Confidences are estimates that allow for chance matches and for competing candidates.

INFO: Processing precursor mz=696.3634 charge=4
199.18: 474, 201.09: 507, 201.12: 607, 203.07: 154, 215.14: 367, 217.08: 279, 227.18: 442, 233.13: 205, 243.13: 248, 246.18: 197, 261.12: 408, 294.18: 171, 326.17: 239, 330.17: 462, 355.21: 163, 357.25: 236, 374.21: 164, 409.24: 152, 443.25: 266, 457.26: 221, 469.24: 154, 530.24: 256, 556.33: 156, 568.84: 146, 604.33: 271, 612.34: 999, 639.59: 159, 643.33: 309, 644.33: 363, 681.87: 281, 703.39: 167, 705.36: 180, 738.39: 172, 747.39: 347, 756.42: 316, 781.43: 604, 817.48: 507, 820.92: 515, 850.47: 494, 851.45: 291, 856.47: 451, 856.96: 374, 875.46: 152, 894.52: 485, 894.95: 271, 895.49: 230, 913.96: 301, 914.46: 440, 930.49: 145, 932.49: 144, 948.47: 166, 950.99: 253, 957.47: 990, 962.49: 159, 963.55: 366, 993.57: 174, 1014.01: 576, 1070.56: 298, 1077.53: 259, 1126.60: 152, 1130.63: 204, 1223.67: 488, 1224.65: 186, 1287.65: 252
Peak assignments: {"b2": 201.09, "y2-NH3": 201.12, "internal SEL": 330.17, "y3": 355.21, "internal SELL": 443.25, "b5": 530.24, "b6": 643.33, "y13(2+)": 681.87, "b7-H2O": 738.39, "y14(2+)": 747.39, "b7": 756.42, "y8": 781.43, "y15(2+)": 820.92, "y9": 894.52, "y17(2+)": 913.96, "y17(2+) iso1": 914.46, "y18-H2O(2+)": 948.47, "y18(2+)": 957.47, "y10": 993.57, "y19(2+)": 1014.01, "y20(2+)": 1070.56, "y11": 1130.63}
Proposed peptide: AESELLLLSDAFMTMHVIGAAINHAK
Confidence: 99%
Modifications: none
Theoretical neutral mass: 2781.4194 Da
Precursor mass error: +1.8 ppm
Share of listed intensity explained: 42%
Cleavages seen: 14 of 25
Species: Psylliodes chrysocephalus
Order taken from the database: A1-E2, S3-L5, D10-A11, T14-M15, G19-N23, H24-K26

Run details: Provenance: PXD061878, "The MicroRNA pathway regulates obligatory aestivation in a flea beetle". Species of origin: Psylliodes chrysocephalus. Conditions of this sample: material: whole body, adult females (pool of 4). Digestion of the proteins employed trypsin. Recorded with HCD fragmentation (instrument: Q Exactive).